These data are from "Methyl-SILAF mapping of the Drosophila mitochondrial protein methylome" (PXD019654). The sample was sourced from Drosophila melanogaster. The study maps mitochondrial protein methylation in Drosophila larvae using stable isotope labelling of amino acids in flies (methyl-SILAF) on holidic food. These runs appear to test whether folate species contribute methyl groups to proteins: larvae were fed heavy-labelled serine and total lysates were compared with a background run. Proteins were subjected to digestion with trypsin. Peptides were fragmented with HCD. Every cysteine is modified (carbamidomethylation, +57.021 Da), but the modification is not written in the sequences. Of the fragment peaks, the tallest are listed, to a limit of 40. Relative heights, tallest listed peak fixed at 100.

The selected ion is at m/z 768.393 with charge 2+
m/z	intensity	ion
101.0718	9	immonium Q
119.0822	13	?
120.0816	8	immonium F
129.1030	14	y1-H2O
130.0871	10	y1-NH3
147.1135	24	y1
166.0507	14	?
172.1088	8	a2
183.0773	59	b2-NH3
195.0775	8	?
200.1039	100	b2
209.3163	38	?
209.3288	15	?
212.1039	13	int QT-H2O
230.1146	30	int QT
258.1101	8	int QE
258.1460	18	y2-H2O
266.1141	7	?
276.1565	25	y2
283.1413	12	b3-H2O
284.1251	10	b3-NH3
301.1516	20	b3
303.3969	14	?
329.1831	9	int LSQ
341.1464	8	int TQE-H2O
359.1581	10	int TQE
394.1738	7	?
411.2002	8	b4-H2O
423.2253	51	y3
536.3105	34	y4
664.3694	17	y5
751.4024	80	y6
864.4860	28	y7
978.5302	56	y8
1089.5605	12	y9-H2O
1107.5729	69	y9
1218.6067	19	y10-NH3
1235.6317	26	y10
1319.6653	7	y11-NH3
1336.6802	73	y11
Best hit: AQTQENLSQLFEK
Conf.: confident, 99%
Calculated monoisotopic mass: 1534.7627 Da
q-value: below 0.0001
Order taken from the database: A1-Q2